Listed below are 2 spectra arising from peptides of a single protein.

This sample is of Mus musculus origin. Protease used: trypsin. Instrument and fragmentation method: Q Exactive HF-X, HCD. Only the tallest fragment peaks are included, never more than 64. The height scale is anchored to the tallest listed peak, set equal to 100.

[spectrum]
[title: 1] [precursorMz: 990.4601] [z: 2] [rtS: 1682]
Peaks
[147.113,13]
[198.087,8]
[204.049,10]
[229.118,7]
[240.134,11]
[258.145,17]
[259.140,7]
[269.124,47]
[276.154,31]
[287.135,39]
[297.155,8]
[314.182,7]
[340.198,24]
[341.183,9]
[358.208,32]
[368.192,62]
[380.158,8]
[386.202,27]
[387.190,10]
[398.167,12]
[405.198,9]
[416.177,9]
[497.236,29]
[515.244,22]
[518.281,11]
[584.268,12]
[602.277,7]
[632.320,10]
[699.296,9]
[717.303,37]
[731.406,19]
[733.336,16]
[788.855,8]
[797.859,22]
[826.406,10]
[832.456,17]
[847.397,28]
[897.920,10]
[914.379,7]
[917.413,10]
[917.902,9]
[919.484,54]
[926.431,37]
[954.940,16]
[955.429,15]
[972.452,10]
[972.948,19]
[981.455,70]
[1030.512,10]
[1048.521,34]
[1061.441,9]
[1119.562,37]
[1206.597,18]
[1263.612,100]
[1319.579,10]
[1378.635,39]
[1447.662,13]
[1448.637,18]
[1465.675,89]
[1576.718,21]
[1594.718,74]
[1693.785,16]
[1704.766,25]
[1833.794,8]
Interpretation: AGGTVESDGSAESTGRLEEK (secure)
Annotation: y1 at 147.113, internal VE at 229.118, y2-H2O at 258.145, a4 at 259.140, b4-H2O at 269.124, y2 at 276.154, b4 at 287.135, a5 at 358.208, b5-H2O at 368.192, b5 at 386.202, y3-H2O at 387.190, y3 at 405.198, b6-H2O at 497.236, b6 at 515.244, y4 at 518.281, b7-H2O at 584.268, b7 at 602.277, b8-H2O at 699.296, b8 at 717.303, y6 at 731.406, y14^2 at 733.336, y15-H2O^2 at 788.855, y15^2 at 797.859, y7 at 832.456, y16^2 at 847.397, y17^2 at 897.920, b11-H2O at 914.379, b19^2 at 917.413, y8 at 919.484, y18^2 at 926.431, y19^2 at 954.940, precursor-H2O^2 at 981.455, y9-H2O at 1030.512, y9 at 1048.521, b12 at 1061.441, y10 at 1119.562, y11 at 1206.597, y12 at 1263.612, y13 at 1378.635, y14-H2O at 1447.662, y14-NH3 at 1448.637, y14 at 1465.675, y15-H2O at 1576.718, y15 at 1594.718, y16 at 1693.785, b18 at 1704.766, b19 at 1833.794

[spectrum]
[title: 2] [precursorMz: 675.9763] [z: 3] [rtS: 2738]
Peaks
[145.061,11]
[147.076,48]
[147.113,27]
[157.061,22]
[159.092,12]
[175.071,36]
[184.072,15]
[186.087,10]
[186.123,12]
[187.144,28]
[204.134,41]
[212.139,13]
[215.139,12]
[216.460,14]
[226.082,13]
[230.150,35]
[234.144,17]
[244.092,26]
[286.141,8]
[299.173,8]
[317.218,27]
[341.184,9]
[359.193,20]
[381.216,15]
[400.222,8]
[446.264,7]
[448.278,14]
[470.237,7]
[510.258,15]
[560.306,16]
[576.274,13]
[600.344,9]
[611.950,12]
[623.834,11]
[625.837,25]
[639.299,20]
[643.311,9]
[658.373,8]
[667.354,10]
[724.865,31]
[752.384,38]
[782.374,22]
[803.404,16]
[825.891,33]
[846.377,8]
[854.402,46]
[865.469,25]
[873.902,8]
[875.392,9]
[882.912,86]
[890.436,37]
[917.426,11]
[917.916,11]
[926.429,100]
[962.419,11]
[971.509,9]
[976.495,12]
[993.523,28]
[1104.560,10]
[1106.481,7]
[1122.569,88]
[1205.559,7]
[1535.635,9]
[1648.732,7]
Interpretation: SSSGGSDSDRSISGWNELGK (secure)
Annotation: internal SG at 145.061, a2 at 147.076, y1 at 147.113, b2-H2O at 157.061, W immonium at 159.092, b2 at 175.071, y2-H2O at 186.123, y2 at 204.134, b3-H2O at 244.092, y3 at 317.218, y4 at 446.264, y5 at 560.306, y11^2 at 623.834, y13^2 at 724.865, y14^2 at 782.374, y7 at 803.404, y15^2 at 825.891, y16^2 at 854.402, y17-H2O^2 at 873.902, y17^2 at 882.912, y8 at 890.436, y18-H2O^2 at 917.426, y18-NH3^2 at 917.916, y18^2 at 926.429
Looks chimeric with: TKEQILEEFSK, 2+, precursor 676.36. Ions: b2 at 230.150, y2 at 234.144, b3 at 359.193, y3 at 381.216, y4 at 510.258, y5 at 639.299, y6 at 752.384, y7 at 865.469, b8 at 971.509, y8 at 993.523, y9 at 1122.569

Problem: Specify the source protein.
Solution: Trinucleotide repeat-containing gene 6A protein (Tnrc6a, Q3UHK8).